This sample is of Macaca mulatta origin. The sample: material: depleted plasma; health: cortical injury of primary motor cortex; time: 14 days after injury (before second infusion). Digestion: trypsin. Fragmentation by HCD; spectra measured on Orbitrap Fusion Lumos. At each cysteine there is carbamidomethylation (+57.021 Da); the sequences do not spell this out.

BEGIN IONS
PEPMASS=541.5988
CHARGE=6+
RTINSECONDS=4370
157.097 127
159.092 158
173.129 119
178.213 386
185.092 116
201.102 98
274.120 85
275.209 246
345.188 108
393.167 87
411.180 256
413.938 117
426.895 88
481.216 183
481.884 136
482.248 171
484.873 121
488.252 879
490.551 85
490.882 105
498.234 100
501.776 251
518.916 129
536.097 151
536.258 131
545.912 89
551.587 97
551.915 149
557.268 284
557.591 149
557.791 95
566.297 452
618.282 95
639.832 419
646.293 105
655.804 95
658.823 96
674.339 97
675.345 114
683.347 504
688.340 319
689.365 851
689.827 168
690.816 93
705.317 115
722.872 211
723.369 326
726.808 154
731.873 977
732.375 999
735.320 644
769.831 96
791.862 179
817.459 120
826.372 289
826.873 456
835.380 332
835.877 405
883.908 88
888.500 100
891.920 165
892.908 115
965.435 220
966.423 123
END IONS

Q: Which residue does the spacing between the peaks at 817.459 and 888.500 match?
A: Delta = 71.041; match: alanine (A) (residue mass 71.037).

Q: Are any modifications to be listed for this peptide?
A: No modifications to list.

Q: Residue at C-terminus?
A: Lysine, written K.

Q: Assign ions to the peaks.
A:
  275.209 y2
  689.365 y6
  345.188 y6++
  817.459 y7
  888.500 y8
  501.776 y9++
  566.297 y10++
  639.832 y11++
  426.895 y11+++
  683.347 y12++
  731.873 y13++
  488.252 y13+++
  274.120 b2
  411.180 b3
  965.435 b8
  735.320 b12++
  490.551 b12+++
  791.862 b13++
  835.380 b14++
  891.920 b15++
  674.339 y12-H2O++
  722.872 y13-H2O++
  393.167 b3-H2O
  726.808 b12-NH3++
  826.372 b14-H2O++
  826.873 b14-NH3++
  157.097 int(PS-CO)
  185.092 int(PS)
  159.092 W immonium
  490.882 b12+++ iso1
  723.369 y13-H2O++ iso1
  732.375 y13++ iso1
  835.877 b14++ iso1

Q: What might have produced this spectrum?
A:
1) WSHPPSCIKTDCLSLPSFENAKPMGEKK 99%

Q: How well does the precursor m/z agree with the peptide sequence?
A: The calculated m/z equals 541.5992; accordingly, the error equals -0.7 ppm.

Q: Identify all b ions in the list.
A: b2, b3, b8, b12, b13, b14 and b15.

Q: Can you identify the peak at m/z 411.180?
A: Peak at m/z 411.180, assigned b3: the first 3 residues (WSH), charge 1+.

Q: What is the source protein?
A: Complement factor H (CFH, H9H3P6), residues 978 to 1005 (other genes whose proteins hold it: 1).